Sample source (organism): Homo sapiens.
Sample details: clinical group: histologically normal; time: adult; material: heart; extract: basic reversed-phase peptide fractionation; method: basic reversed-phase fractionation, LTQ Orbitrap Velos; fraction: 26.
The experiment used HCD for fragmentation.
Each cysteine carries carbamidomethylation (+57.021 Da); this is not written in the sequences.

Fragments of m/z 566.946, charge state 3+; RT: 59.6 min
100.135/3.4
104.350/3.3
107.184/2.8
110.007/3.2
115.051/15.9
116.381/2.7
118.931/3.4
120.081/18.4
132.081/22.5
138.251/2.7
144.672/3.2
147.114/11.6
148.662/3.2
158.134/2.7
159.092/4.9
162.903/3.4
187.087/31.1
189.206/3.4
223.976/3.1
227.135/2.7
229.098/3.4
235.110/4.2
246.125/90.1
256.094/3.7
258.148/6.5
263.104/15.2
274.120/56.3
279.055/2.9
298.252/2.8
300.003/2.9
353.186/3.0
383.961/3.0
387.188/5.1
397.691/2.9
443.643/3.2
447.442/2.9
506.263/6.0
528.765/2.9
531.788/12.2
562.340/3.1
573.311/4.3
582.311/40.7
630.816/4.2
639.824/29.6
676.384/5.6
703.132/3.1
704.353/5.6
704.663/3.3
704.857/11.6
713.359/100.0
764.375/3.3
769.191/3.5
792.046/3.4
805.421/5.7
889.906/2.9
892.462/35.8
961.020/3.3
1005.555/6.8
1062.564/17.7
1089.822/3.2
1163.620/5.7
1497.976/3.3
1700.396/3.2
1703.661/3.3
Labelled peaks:
imm. F	120.081
y1	147.114
imm. W	159.092
internal-FD-CO	235.110
a2	246.125
y2-H2O	258.148
internal-FD	263.104
b2	274.120
internal-DTGL	387.188
y9^2+	531.788
y10-H2O^2+	573.311
y10^2+	582.311
y11-H2O^2+	630.816
y11^2+	639.824
y5	676.384
y12-H2O^2+	704.353
y12^2+	713.359
y6	805.421
y7	892.462
y8	1005.555
y9	1062.564
y10	1163.620
Top candidate: SWFDTGLSEMRLEK
Confidence: secure
Mods: none
Formula: C75H115N19O24S
Cleavages seen: 9 of 13
Protein: Alpha-crystallin B chain (CRYAB, P02511)
Protein positions: 59-72
Measured neutral mass: 1697.816 Da
Order not fixed by the main ion series: S1-W2, M10-E13